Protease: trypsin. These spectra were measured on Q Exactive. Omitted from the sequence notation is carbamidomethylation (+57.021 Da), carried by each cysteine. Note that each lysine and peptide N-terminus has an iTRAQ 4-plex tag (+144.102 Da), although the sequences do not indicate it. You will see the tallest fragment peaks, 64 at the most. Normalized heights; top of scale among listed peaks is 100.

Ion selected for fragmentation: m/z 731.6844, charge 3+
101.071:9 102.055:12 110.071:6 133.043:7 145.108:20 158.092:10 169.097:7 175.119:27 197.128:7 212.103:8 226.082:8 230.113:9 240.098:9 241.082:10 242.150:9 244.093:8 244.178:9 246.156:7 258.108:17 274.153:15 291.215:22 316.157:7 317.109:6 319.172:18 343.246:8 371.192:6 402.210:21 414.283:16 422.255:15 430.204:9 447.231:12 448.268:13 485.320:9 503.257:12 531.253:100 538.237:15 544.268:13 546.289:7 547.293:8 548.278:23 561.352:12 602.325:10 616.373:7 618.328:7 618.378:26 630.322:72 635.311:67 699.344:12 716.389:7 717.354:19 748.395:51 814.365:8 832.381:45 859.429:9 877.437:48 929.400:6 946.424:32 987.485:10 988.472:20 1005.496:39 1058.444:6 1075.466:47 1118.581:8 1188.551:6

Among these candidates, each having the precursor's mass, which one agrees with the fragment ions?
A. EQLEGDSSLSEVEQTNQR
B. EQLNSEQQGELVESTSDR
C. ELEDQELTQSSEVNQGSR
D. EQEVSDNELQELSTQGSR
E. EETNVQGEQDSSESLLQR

Best fit: D
Matched b and y ion counts: 3 for A, 3 for B, 4 for C, 19 for D and 4 for E.

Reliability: 99%
Peaks accounted for: 531.253 b3, 630.322 b4, 635.311 y6, 748.395 y7, 877.437 y8, 1075.466 b8, 832.381 b6, 1005.496 y9, 946.424 b7, 175.119 y1, 548.278 y5, 402.210 b2, 988.472 y9-NH3, 145.108 cleaved tag, 717.354 b5, 319.172 y3, 258.108 int QE, 274.153 b1, 503.257 y9++, 447.231 y4, 699.344 b5-H2O, 102.055 immonium E, 602.325 a4, 158.092 y1-NH3, 987.485 y9-H2O, 242.150 int LQ, 859.429 y8-H2O, 101.071 immonium Q, 430.204 y4-NH3, 230.113 int TQ, 240.098 int QE-H2O, 814.365 b6-H2O, 212.103 int TQ-H2O, 226.082 int NE-H2O, 1118.581 y10, 244.093 int NE, 246.156 a1, 371.192 int ELQ, 1188.551 b9, 1058.444 b8-NH3, 317.109 int SDN, 929.400 b7-NH3